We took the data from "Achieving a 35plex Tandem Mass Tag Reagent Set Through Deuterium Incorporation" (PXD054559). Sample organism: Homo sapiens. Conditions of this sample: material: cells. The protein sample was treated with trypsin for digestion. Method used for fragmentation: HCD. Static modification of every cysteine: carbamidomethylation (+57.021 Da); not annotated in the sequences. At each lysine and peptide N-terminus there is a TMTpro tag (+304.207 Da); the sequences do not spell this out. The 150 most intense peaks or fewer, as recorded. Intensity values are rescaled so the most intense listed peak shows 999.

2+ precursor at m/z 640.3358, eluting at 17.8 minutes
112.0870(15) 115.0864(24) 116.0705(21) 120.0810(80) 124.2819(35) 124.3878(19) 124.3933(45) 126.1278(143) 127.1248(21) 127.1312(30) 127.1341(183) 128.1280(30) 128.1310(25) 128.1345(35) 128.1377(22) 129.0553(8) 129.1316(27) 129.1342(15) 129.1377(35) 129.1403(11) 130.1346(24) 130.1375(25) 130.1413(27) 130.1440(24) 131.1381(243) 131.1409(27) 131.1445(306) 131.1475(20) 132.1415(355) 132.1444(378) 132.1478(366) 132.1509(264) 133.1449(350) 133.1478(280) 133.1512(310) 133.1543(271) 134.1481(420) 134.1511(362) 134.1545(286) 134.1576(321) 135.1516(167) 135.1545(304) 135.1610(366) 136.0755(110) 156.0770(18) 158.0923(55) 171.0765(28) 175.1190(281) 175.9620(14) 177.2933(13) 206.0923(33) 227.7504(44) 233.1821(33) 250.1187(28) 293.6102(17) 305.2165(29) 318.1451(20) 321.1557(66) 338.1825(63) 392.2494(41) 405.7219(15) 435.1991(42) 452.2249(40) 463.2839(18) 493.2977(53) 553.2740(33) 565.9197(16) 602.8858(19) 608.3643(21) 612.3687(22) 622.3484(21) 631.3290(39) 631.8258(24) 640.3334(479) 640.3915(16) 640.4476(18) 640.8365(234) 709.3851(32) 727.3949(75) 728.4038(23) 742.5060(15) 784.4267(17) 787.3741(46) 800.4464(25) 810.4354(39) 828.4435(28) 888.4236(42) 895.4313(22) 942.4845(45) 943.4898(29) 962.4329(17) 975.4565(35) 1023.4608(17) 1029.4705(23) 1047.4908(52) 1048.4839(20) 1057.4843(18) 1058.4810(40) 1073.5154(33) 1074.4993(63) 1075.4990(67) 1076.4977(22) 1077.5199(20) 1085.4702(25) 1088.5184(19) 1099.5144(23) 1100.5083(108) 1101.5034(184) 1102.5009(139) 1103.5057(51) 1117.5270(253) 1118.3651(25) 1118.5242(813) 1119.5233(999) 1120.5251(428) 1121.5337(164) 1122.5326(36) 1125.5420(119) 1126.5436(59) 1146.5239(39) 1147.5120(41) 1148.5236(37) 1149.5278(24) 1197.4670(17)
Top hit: STFSTNYR
Conf.: 99%
Other possibilities: nothing close
Formula: C50[13C]7H87N13[15N]2O18
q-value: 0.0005
From protein: Keratin, type I cytoskeletal 18 (KRT18, P05783)
Taxon: Homo sapiens
Neutral mass: 1278.657 Da
Order not fixed by the main ion series: F3-S4
Peaks accounted for: y1 (175.1190), y2 (338.1825), y3 (452.2249), y4 (553.2740), y6 (787.3741), y7 (888.4236), b1 (392.2494), b2 (493.2977), b4 (727.3949), b5 (828.4435), b6 (942.4845), y1-NH3 (158.0923), y2-NH3 (321.1557), y3-NH3 (435.1991), b3-H2O (622.3484), b4-H2O (709.3851), b5-H2O (810.4354), b7-NH3 (1088.5184), a3 (612.3687), a5 (800.4464), p-H2O++ (631.3290), p++ (640.3334), Imm-R-NH3 (112.0870), Imm-F (120.0810), Imm-Y (136.0755), whole tag (305.2165), reporter ion (126.1278), reporter ion (127.1248), reporter ion (127.1312), reporter ion (127.1341), reporter ion (128.1280), reporter ion (128.1310), reporter ion (128.1345), reporter ion (128.1377), reporter ion (129.1316), reporter ion (129.1342), reporter ion (129.1377), reporter ion (129.1403), reporter ion (130.1346), reporter ion (130.1375), reporter ion (130.1413), reporter ion (130.1440), reporter ion (131.1381), reporter ion (131.1409), reporter ion (131.1445), reporter ion (131.1475), reporter ion (132.1415), reporter ion (132.1444), reporter ion (132.1478), reporter ion (132.1509), reporter ion (133.1449), reporter ion (133.1478), reporter ion (133.1512), reporter ion (133.1543), reporter ion (134.1481), reporter ion (134.1511), reporter ion (134.1545), reporter ion (134.1576), reporter ion (135.1516), reporter ion (135.1545), reporter ion (135.1610), p-H2O++ 13C (631.8258), p++ 13C (640.8365), b4 13C (728.4038), b6 13C (943.4898)